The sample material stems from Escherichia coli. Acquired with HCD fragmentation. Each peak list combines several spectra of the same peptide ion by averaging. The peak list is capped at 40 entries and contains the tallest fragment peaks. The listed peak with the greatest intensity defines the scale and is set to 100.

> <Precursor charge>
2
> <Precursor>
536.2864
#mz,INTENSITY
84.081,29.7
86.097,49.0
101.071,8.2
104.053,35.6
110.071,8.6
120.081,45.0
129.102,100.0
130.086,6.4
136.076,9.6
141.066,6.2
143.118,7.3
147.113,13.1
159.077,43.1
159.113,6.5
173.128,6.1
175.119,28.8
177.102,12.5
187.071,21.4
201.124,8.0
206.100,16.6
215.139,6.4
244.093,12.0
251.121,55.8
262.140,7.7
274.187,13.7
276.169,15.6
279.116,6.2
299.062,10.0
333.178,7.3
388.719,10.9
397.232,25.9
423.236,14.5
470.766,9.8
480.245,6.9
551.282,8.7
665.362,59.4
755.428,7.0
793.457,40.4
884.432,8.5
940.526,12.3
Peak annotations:
665.362  y5
251.121  a2
86.097  imm L/I
120.081  imm F
793.457  y6
104.053  imm M
84.081  imm K-17
175.119  y1
397.232  y6^2+
276.169  y2
423.236  y3
940.526  y7
388.719  y6-17^2+
470.766  y7^2+
279.116  b2
Top candidate: MFKEIFTR (almost certain)
Elemental formula: C50H78N12O12S
Calculated mass: 1070.5583 Da
Cleavages seen: 6 of 7
Source protein: Magnesium-transporting ATPase, P-type 1 (mgtA, P0ABB8)
Position in protein: 1-8
Taxon: Escherichia coli